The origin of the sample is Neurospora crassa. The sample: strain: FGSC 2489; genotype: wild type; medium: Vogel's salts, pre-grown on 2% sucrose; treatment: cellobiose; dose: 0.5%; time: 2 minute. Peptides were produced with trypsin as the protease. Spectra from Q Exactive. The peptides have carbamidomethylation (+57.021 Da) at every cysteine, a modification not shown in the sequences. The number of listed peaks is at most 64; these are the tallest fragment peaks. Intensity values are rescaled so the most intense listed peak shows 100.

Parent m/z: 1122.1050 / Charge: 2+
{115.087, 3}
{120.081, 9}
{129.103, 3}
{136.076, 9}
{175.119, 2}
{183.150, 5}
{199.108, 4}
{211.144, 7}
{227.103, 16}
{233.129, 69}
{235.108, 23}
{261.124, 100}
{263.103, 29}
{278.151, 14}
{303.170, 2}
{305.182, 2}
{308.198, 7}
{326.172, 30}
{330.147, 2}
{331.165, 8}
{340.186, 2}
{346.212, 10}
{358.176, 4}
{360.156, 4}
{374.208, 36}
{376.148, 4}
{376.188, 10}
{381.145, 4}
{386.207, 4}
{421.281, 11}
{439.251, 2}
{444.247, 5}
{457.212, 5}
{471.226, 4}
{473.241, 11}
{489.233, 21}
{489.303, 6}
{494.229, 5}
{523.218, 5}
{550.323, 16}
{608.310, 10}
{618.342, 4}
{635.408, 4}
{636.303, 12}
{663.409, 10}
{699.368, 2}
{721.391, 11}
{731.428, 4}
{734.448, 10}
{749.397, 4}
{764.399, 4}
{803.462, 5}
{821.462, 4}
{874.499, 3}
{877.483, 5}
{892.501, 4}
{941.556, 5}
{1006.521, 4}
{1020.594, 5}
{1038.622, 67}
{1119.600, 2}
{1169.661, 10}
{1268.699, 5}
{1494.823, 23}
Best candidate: DFLPYLPEVMPPLLELASAK
Estimated confidence: 0.99
Modifications: none
Formula: C107H167N21O29S
Calculated monoisotopic mass: 2242.1959 Da
Share of listed intensity explained: 53%
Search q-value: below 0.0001
Source protein: Importin subunit beta-3 (NCU02357, Q7S4W9)
Location: 620-639
Protein's organism: Neurospora crassa
Neutral mass: 2242.195 Da
Fragment assignments:
m/z 120.081: immonium F
m/z 129.103: y1-H2O
m/z 136.076: immonium Y
m/z 235.108: a2
m/z 263.103: b2
m/z 305.182: y3
m/z 308.198: internal-PPL
m/z 326.172: internal-PEV
m/z 340.186: internal-LPE
m/z 358.176: b3-H2O
m/z 360.156: internal-EVM
m/z 374.208: internal-LPY
m/z 376.188: b3
m/z 421.281: internal-PPLL
m/z 457.212: internal-PEVM
m/z 473.241: b4
m/z 489.303: y5
m/z 550.323: internal-PPLLE
m/z 608.310: a5
m/z 618.342: y6
m/z 636.303: b5
m/z 663.409: internal-PPLLEL
m/z 699.368: internal-PYLPEV
m/z 721.391: a6
m/z 731.428: y7
m/z 749.397: b6
m/z 877.483: y16-NH3^2
m/z 941.556: y9
m/z 1038.622: y10
m/z 1169.661: y11
m/z 1494.823: y14